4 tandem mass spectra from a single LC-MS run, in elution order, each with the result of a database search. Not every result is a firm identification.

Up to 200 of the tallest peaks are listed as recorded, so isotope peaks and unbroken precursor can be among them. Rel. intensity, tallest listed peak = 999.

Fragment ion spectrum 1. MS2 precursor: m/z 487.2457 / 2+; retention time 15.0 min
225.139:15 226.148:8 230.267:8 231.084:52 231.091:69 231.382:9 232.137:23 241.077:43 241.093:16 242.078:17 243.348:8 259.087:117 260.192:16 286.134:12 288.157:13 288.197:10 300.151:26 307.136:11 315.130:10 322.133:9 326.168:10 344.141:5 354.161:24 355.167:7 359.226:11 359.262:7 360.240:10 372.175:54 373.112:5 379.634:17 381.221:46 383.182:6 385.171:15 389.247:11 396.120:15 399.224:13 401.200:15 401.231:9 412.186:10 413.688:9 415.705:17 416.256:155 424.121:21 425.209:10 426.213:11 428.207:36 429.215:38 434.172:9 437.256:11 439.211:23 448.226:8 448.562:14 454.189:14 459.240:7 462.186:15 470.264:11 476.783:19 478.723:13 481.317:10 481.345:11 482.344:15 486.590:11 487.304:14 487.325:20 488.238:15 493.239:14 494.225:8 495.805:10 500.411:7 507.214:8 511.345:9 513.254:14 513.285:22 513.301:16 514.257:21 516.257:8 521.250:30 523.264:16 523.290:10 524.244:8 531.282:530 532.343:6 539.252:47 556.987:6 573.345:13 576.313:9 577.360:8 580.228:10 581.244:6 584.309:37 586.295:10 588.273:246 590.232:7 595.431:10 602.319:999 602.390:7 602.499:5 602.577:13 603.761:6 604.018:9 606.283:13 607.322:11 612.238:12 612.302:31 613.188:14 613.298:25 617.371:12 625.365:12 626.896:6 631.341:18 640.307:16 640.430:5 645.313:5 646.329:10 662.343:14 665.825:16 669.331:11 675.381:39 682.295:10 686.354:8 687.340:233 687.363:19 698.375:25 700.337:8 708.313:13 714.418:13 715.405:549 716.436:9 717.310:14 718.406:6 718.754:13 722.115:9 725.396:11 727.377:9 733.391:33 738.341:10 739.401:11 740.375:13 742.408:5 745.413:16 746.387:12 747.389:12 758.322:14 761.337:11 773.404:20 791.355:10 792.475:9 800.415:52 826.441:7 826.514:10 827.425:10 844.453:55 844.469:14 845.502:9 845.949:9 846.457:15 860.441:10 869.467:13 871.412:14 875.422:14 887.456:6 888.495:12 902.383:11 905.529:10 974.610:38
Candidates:
* EEIADQIR (0.90)
Fragment annotation:
a2	231.091
b2-H2O	241.077
b2-H2O M+1	242.078
b2	259.087
y2	288.197
int. IAD	300.151
b3-H2O	354.161
b3-H2O M+1	355.167
b3	372.175
y3-NH3	399.224
y3	416.256
b4-H2O	425.209
int. IADQ	428.207
y4-H2O	513.285
y4-NH3	514.257
y4	531.282
y5-H2O	584.309
y5	602.319
y6-NH3	698.375
y6	715.405
y7-H2O	826.441
y7-NH3	827.425
y7	844.453

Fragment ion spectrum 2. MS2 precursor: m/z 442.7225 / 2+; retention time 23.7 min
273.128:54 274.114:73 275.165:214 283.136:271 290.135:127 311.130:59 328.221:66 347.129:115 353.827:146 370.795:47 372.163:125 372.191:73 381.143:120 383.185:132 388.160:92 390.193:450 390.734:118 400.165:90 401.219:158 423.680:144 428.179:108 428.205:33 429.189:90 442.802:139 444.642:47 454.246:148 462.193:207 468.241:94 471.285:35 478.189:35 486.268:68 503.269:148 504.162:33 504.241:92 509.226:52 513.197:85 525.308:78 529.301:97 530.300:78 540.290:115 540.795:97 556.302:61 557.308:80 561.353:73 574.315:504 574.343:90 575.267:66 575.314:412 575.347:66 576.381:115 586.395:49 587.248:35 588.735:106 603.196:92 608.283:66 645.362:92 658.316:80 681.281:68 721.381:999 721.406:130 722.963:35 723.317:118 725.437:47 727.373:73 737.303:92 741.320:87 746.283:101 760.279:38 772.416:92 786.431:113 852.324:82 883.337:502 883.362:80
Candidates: unidentified

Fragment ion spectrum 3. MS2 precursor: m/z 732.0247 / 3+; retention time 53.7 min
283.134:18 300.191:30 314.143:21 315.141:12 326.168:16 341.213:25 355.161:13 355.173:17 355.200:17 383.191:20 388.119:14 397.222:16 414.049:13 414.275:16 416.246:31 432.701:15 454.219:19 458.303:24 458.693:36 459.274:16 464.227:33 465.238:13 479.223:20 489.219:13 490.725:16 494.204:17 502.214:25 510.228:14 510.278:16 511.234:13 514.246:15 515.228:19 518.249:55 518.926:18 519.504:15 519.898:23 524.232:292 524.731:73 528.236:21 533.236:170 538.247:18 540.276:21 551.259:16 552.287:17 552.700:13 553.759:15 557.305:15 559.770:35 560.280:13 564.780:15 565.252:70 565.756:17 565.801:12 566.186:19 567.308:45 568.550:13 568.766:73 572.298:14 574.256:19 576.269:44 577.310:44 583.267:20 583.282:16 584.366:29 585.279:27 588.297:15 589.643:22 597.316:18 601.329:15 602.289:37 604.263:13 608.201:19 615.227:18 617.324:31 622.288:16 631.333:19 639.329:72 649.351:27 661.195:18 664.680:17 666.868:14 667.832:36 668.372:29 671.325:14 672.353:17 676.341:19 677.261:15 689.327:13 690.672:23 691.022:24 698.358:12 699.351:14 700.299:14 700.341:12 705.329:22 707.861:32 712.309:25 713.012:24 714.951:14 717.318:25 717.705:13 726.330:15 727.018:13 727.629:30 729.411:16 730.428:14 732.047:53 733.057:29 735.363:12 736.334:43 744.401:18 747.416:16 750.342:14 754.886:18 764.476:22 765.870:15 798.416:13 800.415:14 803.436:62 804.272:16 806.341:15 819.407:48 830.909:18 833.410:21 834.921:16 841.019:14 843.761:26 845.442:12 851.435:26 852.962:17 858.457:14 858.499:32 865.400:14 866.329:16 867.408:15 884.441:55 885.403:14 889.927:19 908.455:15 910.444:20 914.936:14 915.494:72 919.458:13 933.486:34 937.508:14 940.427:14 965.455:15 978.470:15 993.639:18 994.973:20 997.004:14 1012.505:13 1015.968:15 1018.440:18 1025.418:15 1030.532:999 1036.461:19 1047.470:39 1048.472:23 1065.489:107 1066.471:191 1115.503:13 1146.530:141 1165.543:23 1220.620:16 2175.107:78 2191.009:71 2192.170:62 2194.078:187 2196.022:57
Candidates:
* AKVNC[Carbamidomethyl]YGANSVPEGVAIMWK (0.75)
Fragment annotation:
int. VPE	326.168
int. GVAI	341.213
int. VPEG	383.191
b8++	432.701
y3	464.227
b10-H2O++	524.232
b10-H2O++ M+1	524.731
b10++	533.236
y4-NH3	560.280
int. PEGVAI	567.308
b11-NH3++	574.256
y4	577.310
b12-H2O++	622.288
y5-NH3	631.333
b6	736.334
y6	747.416
y8	933.486
y9-H2O	1012.505
b19-NH3++	1015.968
y9	1030.532
b10-H2O	1047.470
b10-H2O M+1	1048.472
b10	1065.489
b11-H2O	1146.530

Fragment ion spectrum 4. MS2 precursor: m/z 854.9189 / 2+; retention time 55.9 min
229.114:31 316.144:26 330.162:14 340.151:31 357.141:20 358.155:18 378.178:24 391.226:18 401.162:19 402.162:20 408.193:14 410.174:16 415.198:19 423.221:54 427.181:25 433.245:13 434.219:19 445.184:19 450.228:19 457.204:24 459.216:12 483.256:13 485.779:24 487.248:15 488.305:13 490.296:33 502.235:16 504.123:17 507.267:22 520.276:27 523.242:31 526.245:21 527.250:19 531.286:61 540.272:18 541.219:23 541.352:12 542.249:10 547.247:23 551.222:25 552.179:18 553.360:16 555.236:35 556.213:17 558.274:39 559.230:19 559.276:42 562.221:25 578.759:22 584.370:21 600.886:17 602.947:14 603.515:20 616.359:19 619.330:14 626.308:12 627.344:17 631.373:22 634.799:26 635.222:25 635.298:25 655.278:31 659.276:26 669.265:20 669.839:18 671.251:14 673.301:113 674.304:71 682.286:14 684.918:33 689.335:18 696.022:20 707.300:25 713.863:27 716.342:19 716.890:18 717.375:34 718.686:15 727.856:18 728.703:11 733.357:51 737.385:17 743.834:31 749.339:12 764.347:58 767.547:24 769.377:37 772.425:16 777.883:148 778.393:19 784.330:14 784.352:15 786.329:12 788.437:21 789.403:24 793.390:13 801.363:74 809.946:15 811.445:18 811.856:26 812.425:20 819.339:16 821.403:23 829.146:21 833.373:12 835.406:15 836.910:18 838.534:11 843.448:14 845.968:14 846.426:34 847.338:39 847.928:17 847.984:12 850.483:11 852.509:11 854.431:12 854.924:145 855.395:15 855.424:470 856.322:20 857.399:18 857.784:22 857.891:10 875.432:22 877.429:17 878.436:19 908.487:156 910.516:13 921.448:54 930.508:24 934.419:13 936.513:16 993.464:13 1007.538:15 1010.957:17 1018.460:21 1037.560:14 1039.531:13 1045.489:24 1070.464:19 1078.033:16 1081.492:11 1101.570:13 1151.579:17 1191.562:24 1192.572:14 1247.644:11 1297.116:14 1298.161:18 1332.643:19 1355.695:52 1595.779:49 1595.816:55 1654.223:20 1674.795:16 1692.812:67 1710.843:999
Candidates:
* LDSELDQPGTYVLMK (0.75)
Fragment annotation:
b2	229.114
b3	316.144
b4-H2O	427.181
b4	445.184
y4	490.296
b5-H2O	540.272
b5	558.274
b6-H2O	655.278
b6	673.301
b6 M+1	674.304
y6-NH3	737.385
b7-NH3	784.330
b7	801.363
y7	811.445
precursor-NH3++	846.426
precursor++	854.924
y8	908.487
y10	1151.579
y11-NH3	1247.644
y14	1595.779

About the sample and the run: Digest: trypsin.